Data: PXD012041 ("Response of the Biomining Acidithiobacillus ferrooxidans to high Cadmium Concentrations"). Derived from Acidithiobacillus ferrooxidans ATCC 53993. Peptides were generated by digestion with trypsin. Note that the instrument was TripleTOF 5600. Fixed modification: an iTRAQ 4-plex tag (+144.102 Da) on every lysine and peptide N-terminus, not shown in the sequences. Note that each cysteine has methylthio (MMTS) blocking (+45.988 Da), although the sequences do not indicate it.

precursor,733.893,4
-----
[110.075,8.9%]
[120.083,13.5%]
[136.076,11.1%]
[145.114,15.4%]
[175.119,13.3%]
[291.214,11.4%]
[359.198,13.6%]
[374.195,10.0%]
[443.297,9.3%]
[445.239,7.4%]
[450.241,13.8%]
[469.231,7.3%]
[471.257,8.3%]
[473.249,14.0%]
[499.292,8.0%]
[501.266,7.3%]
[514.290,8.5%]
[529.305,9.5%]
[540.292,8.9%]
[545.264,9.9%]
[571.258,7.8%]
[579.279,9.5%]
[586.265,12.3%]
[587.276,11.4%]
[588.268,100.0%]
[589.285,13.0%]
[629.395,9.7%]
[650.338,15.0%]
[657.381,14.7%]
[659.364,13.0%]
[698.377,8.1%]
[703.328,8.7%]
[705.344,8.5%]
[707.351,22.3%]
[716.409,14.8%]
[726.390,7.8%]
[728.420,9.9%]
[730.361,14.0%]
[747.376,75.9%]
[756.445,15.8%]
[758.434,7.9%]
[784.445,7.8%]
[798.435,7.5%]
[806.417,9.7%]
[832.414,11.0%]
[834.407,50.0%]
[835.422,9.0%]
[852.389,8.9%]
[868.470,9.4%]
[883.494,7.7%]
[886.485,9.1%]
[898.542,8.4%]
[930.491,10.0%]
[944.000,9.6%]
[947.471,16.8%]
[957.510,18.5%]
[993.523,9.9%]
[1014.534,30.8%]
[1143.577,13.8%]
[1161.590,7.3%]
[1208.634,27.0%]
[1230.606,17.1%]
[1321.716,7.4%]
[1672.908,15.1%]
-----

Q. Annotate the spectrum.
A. immonium F = 120.083; y1 = 175.119; b2 = 359.198; y6^2+ = 374.195; y3 = 450.241; b3 = 473.249; b4-NH3 = 571.258; y4 = 579.279; b4 = 588.268; y5 = 650.338; y6-NH3 = 730.361; y6 = 747.376; a6 = 806.417; b6 = 834.407; y15^2+ = 886.485; y16^2+ = 944.000; y8 = 957.510; y9 = 1014.534; y10 = 1143.577; b9 = 1161.590; y11 = 1230.606; y14 = 1672.908

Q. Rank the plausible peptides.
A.
1. VDNDFVIVDVGLKSEGPIPAEQFR (99%)

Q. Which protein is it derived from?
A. 30S ribosomal protein S1 (DN052_02460, A0A2W1K5E4), residues 40 to 63; the same sequence is also encoded elsewhere (other genes: 1).

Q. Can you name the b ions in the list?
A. b2, b3, b4, b6 and b9.